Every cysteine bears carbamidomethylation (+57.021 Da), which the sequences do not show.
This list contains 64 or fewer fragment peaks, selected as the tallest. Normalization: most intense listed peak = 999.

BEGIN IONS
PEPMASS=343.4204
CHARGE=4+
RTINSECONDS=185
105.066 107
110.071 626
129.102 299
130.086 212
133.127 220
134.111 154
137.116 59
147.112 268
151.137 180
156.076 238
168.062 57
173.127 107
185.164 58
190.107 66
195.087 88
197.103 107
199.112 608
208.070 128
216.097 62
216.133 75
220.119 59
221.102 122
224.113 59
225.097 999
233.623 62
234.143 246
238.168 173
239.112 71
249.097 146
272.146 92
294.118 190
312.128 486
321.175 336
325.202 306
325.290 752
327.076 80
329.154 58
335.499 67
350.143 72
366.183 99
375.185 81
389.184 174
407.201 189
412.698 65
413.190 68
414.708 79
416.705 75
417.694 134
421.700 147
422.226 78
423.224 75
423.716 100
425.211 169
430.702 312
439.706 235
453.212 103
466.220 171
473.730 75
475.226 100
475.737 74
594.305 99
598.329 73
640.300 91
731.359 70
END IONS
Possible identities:
1. SHSLSQHTATSSK: very high
PTMs: none; Explained intensity: 55%; Cleavages seen: 10 of 12; From protein: Nuclear pore complex protein Nup153 (NUP153, P49790); Position in protein: 215-227; Order not shown by the fragments: S1-H2, S5-Q6
Fragment assignments: 147.112 y(1), 234.143 y(2), 321.175 y(3), 422.226 y(4), 594.305 y(6), 731.359 y(7), 366.183 y(7)(2+), 473.730 y(9)(2+), 225.097 b(2), 312.128 b(3), 425.211 b(4), 640.300 b(6), 389.184 b(7)(2+), 439.706 b(8)(2+), 475.226 b(9)(2+), 129.102 y(1)-H2O, 130.086 y(1)-NH3, 216.133 y(2)-H2O, 421.700 y(8)-NH3(2+), 294.118 b(3)-H2O, 407.201 b(4)-H2O, 430.702 b(8)-H2O(2+), 466.220 b(9)-H2O(2+), 197.103 a(2), 216.097 internal-SQ, 221.102 internal-HT-H2O, 239.112 internal-HT, 110.071 imm H

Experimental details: The sample was prepared from Homo sapiens. Recorded for this sample: extract: whole proteome; method: triplex SILAC (light/medium/heavy), basic reversed-phase fractionation, Q Exactive; silac mix: light lenalidomide 1 uM, medium lenalidomide 10 uM, heavy DMSO; fraction: 24. Cleavage enzyme: trypsin. MS2 fragmentation method: HCD.